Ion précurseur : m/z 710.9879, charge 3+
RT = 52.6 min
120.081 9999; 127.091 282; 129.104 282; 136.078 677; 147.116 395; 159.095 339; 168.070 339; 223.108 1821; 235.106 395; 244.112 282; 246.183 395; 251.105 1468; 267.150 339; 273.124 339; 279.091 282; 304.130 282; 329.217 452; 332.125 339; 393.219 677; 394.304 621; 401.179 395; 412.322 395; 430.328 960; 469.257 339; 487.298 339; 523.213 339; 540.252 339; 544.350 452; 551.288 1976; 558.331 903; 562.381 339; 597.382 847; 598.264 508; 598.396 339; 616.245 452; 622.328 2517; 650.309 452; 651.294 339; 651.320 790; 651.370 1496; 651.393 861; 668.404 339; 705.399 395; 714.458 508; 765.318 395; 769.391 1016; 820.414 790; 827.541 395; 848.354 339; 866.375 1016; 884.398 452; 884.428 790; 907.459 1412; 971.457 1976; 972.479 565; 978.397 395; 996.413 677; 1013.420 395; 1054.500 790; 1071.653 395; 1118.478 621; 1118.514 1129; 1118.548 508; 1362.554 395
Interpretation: SYSNAQNTFFSDFASAM(+15.99)VK
Estimated confidence: 99%
Modified residues: oxidation on M17
Elemental formula: C94H135N23O32S
Theoretical neutral mass: 2129.9364 Da
Precursor error: +2.6 ppm
Backbone bonds with an ion: 13 of 18
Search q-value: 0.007
Protein's organism: Cannabis sativa
Precursor neutral mass: 2129.942 Da
Identified fragments: Imm-F = 120.081, y1-H2O = 129.104, Imm-Y = 136.078, y1 = 147.116, a2 = 223.108, y2 = 246.183, b2 = 251.105, y3-CH4SO = 329.217, y3 = 393.219, SNAQ internal = 401.179, b5 = 523.213, y5 = 551.288, y6-CH4SO = 558.331, y6 = 622.328, y7-CH4SO = 705.399, b7 = 765.318, y7 = 769.391, b8-H2O = 848.354, b8 = 866.375, y8 = 884.428, y9-CH4SO = 907.459, y9 = 971.457, b9-NH3 = 996.413, b9 = 1013.420, y10 = 1118.514, b12 = 1362.554

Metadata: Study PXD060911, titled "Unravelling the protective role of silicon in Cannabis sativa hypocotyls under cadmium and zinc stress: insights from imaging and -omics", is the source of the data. Origin (species): Cannabis sativa. Sample conditions: material: hypocotyl; treatment: cadmium + silicon. Protein cleavage by trypsin. Spectra were recorded on TripleTOF 6600 using CID fragmentation.